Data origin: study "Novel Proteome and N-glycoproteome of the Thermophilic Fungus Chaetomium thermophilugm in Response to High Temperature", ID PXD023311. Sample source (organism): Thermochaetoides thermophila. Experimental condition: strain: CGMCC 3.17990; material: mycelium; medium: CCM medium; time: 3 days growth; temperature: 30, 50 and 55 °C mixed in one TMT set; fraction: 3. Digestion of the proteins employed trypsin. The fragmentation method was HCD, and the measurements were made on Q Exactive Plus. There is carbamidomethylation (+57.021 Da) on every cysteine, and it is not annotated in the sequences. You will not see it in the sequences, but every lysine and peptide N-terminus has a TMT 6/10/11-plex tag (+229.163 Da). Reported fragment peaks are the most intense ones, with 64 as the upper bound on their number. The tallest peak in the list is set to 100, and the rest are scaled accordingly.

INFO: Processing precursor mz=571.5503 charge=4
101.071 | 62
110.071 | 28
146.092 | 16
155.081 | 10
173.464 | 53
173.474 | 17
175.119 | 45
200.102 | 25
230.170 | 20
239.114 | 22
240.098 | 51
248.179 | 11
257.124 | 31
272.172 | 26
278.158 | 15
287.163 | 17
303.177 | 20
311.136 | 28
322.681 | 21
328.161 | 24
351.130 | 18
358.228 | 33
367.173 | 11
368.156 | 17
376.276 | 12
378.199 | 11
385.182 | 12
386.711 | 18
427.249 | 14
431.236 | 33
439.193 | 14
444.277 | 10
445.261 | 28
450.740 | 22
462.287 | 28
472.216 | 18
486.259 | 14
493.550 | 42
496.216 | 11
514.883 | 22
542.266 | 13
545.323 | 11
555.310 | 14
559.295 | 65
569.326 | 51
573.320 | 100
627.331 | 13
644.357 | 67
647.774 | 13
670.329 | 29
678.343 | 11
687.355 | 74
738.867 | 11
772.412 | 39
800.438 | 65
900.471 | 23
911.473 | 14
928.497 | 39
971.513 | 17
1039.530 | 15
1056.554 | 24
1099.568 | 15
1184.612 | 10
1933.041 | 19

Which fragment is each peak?
175.119 y1, 303.177 y2, 431.236 y3, 559.295 y4, 687.355 y5, 800.438 y6, 928.497 y7, 1056.554 y8, 1184.612 y9, 358.228 b1, 445.261 b2, 573.320 b3, 644.357 b4, 772.412 b5, 900.471 b6, 971.513 b7, 1099.568 b8, 542.266 y4-NH3, 670.329 y5-NH3, 911.473 y7-NH3, 1039.530 y8-NH3, 427.249 b2-H2O, 555.310 b3-H2O, 627.331 b4-NH3, 545.323 a3, 200.102 internal QA, 257.124 internal QQ, 328.161 internal QAQ, 385.182 internal QQQ, 101.071 Q immonium, 230.170 whole tag

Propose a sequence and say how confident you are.
QSQAQQAQQQQLQQQQR - 0.99